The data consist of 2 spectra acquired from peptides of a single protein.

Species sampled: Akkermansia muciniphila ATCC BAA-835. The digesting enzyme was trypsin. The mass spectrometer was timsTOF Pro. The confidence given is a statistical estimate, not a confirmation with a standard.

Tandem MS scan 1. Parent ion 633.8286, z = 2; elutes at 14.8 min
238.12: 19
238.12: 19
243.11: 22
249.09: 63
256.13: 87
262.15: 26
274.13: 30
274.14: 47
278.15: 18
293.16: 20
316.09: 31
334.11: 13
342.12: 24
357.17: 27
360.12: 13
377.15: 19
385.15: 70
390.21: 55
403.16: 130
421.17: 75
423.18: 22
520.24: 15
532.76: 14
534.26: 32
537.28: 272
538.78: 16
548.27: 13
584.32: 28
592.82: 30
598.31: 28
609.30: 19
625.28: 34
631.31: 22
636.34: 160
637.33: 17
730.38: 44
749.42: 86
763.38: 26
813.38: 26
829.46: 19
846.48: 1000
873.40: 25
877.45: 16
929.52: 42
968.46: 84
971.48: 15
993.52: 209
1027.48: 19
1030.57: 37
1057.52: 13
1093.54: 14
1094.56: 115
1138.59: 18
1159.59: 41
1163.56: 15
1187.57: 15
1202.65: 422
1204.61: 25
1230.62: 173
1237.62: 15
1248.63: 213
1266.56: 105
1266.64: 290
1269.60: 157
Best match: ATTM(+15.99)PLVFQSR
Reliability: 99%
Not ruled out: none
Matched peaks:
238.12: 19 (unknown)
238.12: 19 (unknown)
243.11: 22 (unknown)
249.09: 63 (int(TM(+15.99)))
256.13: 87 (b3-H2O+)
262.15: 26 (y2+)
274.13: 30 (unknown)
274.14: 47 (b3+)
278.15: 18 (unknown)
293.16: 20 (unknown)
316.09: 31 (unknown)
334.11: 13 (unknown)
342.12: 24 (unknown)
357.17: 27 (unknown)
360.12: 13 (unknown)
377.15: 19 (unknown)
385.15: 70 (unknown)
390.21: 55 (y3+)
403.16: 130 (b4-H2O+)
421.17: 75 (b4+)
423.18: 22 (unknown)
520.24: 15 (y4-NH3+)
532.76: 14 (unknown)
534.26: 32 (unknown)
537.28: 272 (y4+)
538.78: 16 (y9-H2O++)
548.27: 13 (unknown)
584.32: 28 (unknown)
592.82: 30 (unknown)
598.31: 28 (y10++)
609.30: 19 (unknown)
625.28: 34 (unknown)
631.31: 22 (b6+)
636.34: 160 (y5+)
637.33: 17 (unknown)
730.38: 44 (b7+)
749.42: 86 (y6+)
763.38: 26 (unknown)
813.38: 26 (unknown)
829.46: 19 (y7-NH3+)
846.48: 1000 (y7+)
873.40: 25 (unknown)
877.45: 16 (b8+)
929.52: 42 (y8-CH4SO+)
968.46: 84 (unknown)
971.48: 15 (unknown)
993.52: 209 (y8+)
1027.48: 19 (unknown)
1030.57: 37 (y9-CH4SO+)
1057.52: 13 (unknown)
1093.54: 14 (unknown)
1094.56: 115 (y9+)
1138.59: 18 (unknown)
1159.59: 41 (unknown)
1163.56: 15 (unknown)
1187.57: 15 (unknown)
1202.65: 422 (unknown)
1204.61: 25 (unknown)
1230.62: 173 (unknown)
1237.62: 15 (unknown)
1248.63: 213 (unknown)
1266.56: 105 (unknown)
1266.64: 290 (p+)
1269.60: 157 (unknown)

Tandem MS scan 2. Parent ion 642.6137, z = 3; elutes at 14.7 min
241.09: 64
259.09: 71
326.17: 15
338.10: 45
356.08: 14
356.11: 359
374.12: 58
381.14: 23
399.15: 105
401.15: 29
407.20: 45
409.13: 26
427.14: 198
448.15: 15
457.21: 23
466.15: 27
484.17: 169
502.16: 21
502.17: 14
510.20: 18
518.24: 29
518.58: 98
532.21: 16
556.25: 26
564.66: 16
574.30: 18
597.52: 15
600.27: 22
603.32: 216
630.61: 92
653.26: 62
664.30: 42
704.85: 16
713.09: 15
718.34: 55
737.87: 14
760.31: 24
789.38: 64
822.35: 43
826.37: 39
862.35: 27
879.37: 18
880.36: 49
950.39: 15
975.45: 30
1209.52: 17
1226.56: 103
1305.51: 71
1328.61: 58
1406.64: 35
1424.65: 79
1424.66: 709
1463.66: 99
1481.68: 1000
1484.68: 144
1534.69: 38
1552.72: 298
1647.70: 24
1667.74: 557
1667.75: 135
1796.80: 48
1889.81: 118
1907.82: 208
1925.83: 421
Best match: EEDAGPTNHWADPVEMK
Reliability: 99%
Not ruled out: none
Matched peaks:
241.09: 64 (b2-H2O+)
259.09: 71 (b2+)
326.17: 15 (int(PVE))
338.10: 45 (unknown)
356.08: 14 (unknown)
356.11: 359 (b3-H2O+)
374.12: 58 (b3+)
381.14: 23 (unknown)
399.15: 105 (unknown)
401.15: 29 (unknown)
407.20: 45 (y3+)
409.13: 26 (unknown)
427.14: 198 (b4-H2O+)
448.15: 15 (unknown)
457.21: 23 (int(PVEM))
466.15: 27 (unknown)
484.17: 169 (b5-H2O+)
502.16: 21 (unknown)
502.17: 14 (b5+)
510.20: 18 (int(HWAD))
518.24: 29 (y14+++)
518.58: 98 (unknown)
532.21: 16 (unknown)
556.25: 26 (unknown)
564.66: 16 (unknown)
574.30: 18 (unknown)
597.52: 15 (unknown)
600.27: 22 (unknown)
603.32: 216 (y5+)
630.61: 92 (unknown)
653.26: 62 (b12-H2O++)
664.30: 42 (y11++)
704.85: 16 (unknown)
713.09: 15 (unknown)
718.34: 55 (y6+)
737.87: 14 (unknown)
760.31: 24 (b14++)
789.38: 64 (y7+)
822.35: 43 (unknown)
826.37: 39 (unknown)
862.35: 27 (unknown)
879.37: 18 (unknown)
880.36: 49 (unknown)
950.39: 15 (unknown)
975.45: 30 (y8+)
1209.52: 17 (y10-NH3+)
1226.56: 103 (y10+)
1305.51: 71 (b12-H2O+)
1328.61: 58 (unknown)
1406.64: 35 (y12-H2O+)
1424.65: 79 (unknown)
1424.66: 709 (y12+)
1463.66: 99 (y13-H2O+)
1481.68: 1000 (y13+)
1484.68: 144 (unknown)
1534.69: 38 (y14-H2O+)
1552.72: 298 (y14+)
1647.70: 24 (unknown)
1667.74: 557 (unknown)
1667.75: 135 (y15+)
1796.80: 48 (y16+)
1889.81: 118 (unknown)
1907.82: 208 (unknown)
1925.83: 421 (p+)

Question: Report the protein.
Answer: Phosphoenolpyruvate carboxykinase [GTP] (pckG, B2URF0).

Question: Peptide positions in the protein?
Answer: EEDAGPTNHWADPVEMK (82-98), ATTMPLVFQSR (426-436).

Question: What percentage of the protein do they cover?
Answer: Coverage by residue: 28 of 608 (5%).